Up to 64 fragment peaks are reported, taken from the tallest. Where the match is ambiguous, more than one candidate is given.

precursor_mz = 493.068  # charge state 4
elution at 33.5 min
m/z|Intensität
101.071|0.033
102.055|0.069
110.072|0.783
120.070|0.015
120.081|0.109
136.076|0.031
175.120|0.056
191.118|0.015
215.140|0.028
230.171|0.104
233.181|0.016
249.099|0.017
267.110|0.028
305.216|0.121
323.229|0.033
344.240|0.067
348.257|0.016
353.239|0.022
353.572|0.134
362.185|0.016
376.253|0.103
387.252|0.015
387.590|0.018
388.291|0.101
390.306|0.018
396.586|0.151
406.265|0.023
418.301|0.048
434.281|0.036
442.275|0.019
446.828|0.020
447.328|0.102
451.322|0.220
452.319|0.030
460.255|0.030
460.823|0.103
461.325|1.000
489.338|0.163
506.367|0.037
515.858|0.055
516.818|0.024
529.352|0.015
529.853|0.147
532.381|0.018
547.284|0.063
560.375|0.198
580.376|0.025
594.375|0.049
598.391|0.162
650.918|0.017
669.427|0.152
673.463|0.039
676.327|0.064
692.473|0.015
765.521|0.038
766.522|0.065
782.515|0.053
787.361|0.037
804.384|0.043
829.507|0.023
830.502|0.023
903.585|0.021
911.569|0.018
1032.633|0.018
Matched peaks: y1 = 451.322 | y2 = 598.391 | y3 = 669.427 | y4 = 782.515 | b1 = 376.253 | b2 = 489.338 | b3²⁺ = 461.325 | b4²⁺ = 529.853 | b4³⁺ = 353.572 | b5²⁺ = 594.375 | b5³⁺ = 396.586 | b6²⁺ = 650.918 | b6³⁺ = 434.281 | y2-H2O = 580.376 | b3-H2O²⁺ = 452.319 | a1 = 348.257 | internal-HE-H2O = 249.099 | internal-HE = 267.110 | E immonium = 102.055 | H immonium = 110.072 | F immonium = 120.081 | tag ion = 305.216
Leading candidate: [TMTpro]-ALK[TMTpro]HELAFK[TMTpro] (very high)
Mods: a TMTpro tag on the N-terminus, a TMTpro tag on K3 and a TMTpro tag on K9 | Intensity explained: 67% | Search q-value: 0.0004 | Protein: Protein RUFY3 (Rufy3, Q9D394) | Taxon: Mus musculus | Observed mass: 1968.243 Da | Stretches of unproven order: none

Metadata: Biological source: Mus musculus. Experimental condition: material: medial prefrontal cortex. Digestion protease: trypsin. The instrument was Orbitrap Fusion Lumos.